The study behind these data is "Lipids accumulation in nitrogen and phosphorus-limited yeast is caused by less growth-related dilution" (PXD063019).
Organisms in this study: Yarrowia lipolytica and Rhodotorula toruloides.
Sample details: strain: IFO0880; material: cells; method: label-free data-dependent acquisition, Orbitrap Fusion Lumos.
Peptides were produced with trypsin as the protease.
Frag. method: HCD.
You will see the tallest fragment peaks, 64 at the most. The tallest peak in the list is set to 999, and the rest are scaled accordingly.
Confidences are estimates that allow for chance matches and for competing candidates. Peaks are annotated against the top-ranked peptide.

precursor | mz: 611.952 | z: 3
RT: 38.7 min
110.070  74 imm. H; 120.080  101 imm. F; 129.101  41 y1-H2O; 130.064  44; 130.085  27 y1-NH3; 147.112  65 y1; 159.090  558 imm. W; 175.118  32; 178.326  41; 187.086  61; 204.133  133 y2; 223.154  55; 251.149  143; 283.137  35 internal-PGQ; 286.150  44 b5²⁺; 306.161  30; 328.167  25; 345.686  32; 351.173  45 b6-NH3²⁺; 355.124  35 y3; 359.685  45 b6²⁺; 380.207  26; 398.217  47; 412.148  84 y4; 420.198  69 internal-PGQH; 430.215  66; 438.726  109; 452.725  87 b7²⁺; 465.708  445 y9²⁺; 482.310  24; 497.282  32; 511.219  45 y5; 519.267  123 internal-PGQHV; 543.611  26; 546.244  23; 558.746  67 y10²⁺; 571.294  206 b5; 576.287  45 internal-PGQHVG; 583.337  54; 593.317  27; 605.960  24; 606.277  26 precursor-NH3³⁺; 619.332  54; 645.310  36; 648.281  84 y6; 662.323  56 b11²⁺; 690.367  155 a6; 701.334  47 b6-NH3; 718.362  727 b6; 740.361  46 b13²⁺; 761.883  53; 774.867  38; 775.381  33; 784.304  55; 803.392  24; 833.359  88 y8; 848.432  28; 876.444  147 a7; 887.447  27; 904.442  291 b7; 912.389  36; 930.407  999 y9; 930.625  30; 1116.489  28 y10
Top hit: QRGTQFWPGQHVGC(triox)GK
Confidence in the match: 90%
Chemical formula: C78H116N26O24S; Intensity explained: 79%; Cleavages seen: 10 of 15; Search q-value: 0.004; Neutral mass: 1832.834 Da